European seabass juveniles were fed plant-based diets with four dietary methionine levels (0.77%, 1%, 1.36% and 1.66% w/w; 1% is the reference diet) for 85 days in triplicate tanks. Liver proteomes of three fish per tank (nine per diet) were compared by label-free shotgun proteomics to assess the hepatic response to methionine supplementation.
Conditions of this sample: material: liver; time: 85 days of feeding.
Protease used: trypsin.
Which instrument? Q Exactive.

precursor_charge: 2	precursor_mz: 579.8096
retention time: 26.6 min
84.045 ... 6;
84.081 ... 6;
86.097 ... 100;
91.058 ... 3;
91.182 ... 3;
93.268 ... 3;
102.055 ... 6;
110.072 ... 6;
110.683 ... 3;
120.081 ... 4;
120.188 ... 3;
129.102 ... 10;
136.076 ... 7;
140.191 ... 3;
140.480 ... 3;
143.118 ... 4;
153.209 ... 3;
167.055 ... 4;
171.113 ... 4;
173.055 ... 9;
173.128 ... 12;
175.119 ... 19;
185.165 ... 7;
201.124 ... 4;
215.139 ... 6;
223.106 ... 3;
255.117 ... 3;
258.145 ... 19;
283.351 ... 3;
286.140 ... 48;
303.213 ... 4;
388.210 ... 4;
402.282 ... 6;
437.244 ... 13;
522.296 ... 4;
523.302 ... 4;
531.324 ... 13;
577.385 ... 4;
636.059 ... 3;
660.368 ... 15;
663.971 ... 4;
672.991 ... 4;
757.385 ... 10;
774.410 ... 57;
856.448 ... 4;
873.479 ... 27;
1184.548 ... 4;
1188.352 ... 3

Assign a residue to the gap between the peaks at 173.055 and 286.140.
A residue mass of 113.084, that of leucine or isoleucine (L/I), matches the observed gap of 113.085.

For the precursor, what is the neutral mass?
Mass (neutral) 1157.605 Da, computed as (m/z − 1.00728) × 2.

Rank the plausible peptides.
#1 DGLVNEEVKR - high, 99%

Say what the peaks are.
imm(L/I) 86.097
y6 774.410
b3 286.140
y7 873.479
y1 175.119
a3 258.145
y5 660.368
y7^2 437.244
y4 531.324
y6-NH3 757.385
b2 173.055
imm(E-H2O) 84.045
imm(E) 102.055
imm(K-NH3) 84.081
y3 402.282
internal-GL 171.113
internal-GL-CO 143.118
y2 303.213
y9^2 522.296
y7-NH3 856.448

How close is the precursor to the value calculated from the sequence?
Calculation gives m/z 579.8093, hence an error of +0.5 ppm.

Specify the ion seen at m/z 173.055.
m/z 173.055 is labelled b2, which refers to the first 2 residues (DG), charge 1+.